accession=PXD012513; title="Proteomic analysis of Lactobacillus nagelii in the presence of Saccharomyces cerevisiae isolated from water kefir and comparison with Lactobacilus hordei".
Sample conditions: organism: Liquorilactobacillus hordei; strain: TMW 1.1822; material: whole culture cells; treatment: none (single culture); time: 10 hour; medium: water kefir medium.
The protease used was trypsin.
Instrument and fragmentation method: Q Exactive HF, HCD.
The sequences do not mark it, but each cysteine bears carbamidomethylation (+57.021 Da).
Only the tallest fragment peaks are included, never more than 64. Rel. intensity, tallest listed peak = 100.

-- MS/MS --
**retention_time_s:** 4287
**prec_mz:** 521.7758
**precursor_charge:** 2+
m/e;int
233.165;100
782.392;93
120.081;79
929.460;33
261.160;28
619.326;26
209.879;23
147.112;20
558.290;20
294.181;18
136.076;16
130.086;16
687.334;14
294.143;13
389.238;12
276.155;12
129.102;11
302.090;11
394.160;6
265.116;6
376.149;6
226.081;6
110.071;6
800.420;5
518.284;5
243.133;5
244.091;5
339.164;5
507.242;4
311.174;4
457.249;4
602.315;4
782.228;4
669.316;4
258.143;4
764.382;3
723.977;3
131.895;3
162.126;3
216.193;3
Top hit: LFYTELEK
ID confidence: 0.99
PTMs: none
Calculated mass: 1041.5383 Da
Explained intensity: 76%
Bond coverage: 7 of 7
From protein: Probable succinyl-diaminopimelate desuccinylase (BSQ49_10660, A0A3Q8CMN4)
Residues: 265-272
Order not shown by the fragments: none
Ions assigned: 147.112 [y1], 276.155 [y2], 389.238 [y3], 518.284 [y4], 619.326 [y5], 782.392 [y6], 929.460 [y7], 261.160 [b2], 129.102 [y1-18], 130.086 [y1-17], 258.143 [y2-18], 764.382 [y6-18], 233.165 [a2], 243.133 [int EL], 265.116 [int YT], 376.149 [int YTE-18], 394.160 [int YTE], 507.242 [int YTEL], 120.081 [F immonium], 136.076 [Y immonium]